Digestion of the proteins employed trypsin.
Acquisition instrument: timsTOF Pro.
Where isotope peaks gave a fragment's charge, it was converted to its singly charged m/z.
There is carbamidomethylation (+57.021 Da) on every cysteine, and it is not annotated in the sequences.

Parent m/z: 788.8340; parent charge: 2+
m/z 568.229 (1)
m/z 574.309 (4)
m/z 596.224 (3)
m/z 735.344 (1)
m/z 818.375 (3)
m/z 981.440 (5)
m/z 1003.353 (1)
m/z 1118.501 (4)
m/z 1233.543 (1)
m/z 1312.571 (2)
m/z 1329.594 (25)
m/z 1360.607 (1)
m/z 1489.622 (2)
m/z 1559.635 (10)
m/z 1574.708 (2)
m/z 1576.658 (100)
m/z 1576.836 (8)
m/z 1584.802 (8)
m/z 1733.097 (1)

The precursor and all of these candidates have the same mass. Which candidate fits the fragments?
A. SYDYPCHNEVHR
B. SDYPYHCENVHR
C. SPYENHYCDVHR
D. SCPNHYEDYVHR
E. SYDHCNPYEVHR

D
Match counts for b and y ions: 1 for A, 1 for B, 1 for C, 8 for D and 1 for E.

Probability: 0.99
Labelled peaks:
568.229 → a5
574.309 → y4
596.224 → b5
818.375 → y6
981.440 → y7
1003.353 → b8
1118.501 → y8
1312.571 → y10-17
1329.594 → y10
1489.622 → y11
1576.658 → p